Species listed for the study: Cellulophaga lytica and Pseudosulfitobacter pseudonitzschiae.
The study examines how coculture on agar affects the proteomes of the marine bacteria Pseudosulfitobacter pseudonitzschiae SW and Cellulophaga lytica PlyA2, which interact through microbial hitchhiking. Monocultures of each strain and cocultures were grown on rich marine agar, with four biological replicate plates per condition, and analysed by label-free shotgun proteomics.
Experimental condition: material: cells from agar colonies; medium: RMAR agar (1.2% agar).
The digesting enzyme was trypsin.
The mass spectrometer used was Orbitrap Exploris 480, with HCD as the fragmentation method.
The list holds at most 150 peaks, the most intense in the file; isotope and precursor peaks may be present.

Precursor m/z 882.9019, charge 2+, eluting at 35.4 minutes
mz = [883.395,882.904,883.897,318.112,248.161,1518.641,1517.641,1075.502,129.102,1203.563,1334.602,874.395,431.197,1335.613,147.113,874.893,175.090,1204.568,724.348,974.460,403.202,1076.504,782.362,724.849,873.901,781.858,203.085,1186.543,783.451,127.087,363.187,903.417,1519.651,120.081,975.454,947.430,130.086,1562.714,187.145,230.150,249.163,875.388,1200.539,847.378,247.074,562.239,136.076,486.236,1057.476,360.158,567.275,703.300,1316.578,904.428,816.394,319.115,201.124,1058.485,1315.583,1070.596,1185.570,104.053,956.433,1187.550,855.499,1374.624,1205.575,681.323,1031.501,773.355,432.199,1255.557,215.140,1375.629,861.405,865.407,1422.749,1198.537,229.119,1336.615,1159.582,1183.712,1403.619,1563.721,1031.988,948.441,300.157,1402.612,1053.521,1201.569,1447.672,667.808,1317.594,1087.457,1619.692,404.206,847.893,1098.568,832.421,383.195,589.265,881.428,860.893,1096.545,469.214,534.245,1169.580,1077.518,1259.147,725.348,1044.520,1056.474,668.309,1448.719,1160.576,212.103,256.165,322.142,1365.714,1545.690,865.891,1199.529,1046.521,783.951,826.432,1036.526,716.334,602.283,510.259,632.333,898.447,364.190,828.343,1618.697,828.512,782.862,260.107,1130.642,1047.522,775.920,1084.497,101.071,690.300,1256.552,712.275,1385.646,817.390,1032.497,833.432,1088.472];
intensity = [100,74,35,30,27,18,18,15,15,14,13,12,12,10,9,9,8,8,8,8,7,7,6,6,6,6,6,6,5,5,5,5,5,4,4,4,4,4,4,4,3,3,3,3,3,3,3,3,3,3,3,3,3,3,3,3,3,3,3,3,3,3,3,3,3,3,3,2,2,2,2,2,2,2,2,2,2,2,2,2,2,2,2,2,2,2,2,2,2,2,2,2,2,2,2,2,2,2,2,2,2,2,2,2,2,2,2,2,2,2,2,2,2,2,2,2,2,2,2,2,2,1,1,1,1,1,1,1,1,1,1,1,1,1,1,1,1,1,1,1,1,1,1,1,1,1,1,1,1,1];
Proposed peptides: no reliable match
Neutral mass: 1763.789 Da